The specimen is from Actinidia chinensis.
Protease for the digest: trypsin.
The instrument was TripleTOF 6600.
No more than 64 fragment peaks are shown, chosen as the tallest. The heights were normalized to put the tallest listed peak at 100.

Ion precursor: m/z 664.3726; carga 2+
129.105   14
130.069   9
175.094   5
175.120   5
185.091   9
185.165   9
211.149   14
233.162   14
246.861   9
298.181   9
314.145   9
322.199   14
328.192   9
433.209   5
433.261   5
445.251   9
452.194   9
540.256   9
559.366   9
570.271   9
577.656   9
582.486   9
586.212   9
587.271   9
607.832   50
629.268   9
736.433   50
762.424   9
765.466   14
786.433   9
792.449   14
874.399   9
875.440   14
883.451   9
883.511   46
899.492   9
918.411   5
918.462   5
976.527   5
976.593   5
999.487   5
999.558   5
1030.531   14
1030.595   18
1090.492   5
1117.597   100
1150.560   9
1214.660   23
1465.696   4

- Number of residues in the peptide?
  A total of 11 residues.

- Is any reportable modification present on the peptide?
  None to report.

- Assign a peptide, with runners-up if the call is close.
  {"LPSFFSTILFR": 0.99}

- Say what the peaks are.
  175.120 = y1, 185.091 = internal PS, 298.181 = b3, 445.251 = b4, 607.832 = y10(2+), 736.433 = y6, 883.511 = y7, 1117.597 = y9, 1214.660 = y10

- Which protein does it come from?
  Serine/threonine protein phosphatase 2A regulatory subunit B''gamma like (CEY00_Acc25350, A0A2R6PYM0), residues 178 to 188; it is shared, with other genes numbering 1.

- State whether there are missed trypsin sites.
  Count: 0.